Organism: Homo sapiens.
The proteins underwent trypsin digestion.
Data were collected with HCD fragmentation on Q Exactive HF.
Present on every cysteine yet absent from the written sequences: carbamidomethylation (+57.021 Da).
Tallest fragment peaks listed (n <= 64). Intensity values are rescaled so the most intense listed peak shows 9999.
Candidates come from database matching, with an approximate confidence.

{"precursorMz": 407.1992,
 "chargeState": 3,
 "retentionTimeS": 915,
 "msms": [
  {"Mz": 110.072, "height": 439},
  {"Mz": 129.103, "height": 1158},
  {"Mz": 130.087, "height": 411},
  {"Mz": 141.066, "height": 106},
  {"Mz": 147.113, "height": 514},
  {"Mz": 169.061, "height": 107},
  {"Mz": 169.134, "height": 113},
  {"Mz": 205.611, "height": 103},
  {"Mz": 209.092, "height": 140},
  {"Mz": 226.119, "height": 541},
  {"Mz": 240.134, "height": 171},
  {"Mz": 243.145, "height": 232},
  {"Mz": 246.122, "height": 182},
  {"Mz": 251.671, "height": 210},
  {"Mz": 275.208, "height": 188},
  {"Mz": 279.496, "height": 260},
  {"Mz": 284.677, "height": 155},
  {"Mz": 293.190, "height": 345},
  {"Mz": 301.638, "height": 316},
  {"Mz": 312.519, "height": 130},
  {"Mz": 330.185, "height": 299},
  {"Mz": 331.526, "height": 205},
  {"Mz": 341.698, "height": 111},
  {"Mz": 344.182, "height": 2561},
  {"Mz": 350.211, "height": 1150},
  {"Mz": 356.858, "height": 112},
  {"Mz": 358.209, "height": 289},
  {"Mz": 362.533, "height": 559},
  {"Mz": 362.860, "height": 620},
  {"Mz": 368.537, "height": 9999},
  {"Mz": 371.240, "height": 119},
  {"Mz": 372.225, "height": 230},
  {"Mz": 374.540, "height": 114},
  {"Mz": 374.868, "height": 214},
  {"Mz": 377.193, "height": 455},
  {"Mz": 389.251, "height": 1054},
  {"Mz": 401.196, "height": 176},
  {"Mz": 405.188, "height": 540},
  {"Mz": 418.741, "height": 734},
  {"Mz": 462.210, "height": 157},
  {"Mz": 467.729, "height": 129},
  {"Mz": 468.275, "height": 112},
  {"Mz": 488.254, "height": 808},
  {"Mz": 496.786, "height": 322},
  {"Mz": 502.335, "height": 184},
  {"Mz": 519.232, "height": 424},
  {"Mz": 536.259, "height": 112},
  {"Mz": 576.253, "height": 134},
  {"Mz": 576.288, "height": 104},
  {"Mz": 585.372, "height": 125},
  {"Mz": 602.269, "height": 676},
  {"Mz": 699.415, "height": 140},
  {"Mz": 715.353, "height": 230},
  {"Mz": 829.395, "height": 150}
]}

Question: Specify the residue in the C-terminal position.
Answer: Lysine, K.

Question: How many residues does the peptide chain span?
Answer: Residues: 11.

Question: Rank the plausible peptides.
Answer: EGVHGGT(+79.97)LNKK (confidence 99%)

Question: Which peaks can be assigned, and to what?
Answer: 110.072: imm. H | 129.103: y1-H2O | 130.087: y1-NH3 | 147.113: y1 | 169.061: b2-H2O | 251.671: y4^2 | 275.208: y2 | 293.190: y5-H3PO4^2 | 350.211: y7-H3PO4^2 | 371.240: y3-H2O | 372.225: y3-NH3 | 374.540: p-H3PO4^3 | 389.251: y3 | 401.196: p-H2O^3 | 405.188: b4-H2O | 418.741: y8-H3PO4^2 | 462.210: b5-H2O | 467.729: y8^2 | 468.275: y9-H3PO4^2 | 488.254: b10-H3PO4^2 | 496.786: y10-H3PO4^2 | 502.335: y4 | 519.232: b6-H2O | 585.372: y5-H3PO4 | 699.415: y7-H3PO4

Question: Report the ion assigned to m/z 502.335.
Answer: m/z 502.335 is due to y4, that is, the last 4 residues (LNKK), charge 1+.

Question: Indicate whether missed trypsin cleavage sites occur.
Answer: 1 found, after K10.